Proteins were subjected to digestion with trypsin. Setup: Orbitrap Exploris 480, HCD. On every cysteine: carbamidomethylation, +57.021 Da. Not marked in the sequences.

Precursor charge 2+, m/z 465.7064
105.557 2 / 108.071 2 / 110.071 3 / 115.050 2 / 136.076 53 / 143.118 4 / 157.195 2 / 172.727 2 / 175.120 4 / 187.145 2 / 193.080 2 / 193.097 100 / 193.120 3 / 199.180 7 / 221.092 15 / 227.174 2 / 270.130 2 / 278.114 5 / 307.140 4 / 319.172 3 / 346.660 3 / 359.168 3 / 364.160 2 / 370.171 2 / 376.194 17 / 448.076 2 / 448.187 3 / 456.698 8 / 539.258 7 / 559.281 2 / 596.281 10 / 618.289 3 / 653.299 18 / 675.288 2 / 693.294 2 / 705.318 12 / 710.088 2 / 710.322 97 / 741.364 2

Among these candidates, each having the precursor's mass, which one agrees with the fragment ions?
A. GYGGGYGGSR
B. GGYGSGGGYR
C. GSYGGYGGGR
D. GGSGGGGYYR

Answer: A

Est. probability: 0.99
Fragment matches:
  115.050 int GG
  136.076 Imm-Y
  175.120 y(1)
  193.097 a(2)
  221.092 b(2)
  270.130 y(5)++
  278.114 b(3)
  319.172 y(3)
  346.660 y(8)-H2O++
  359.168 y(4)-NH3
  376.194 y(4)
  456.698 precursor-H2O++
  539.258 y(5)
  596.281 y(6)
  653.299 y(7)
  693.294 y(8)-NH3
  710.322 y(8)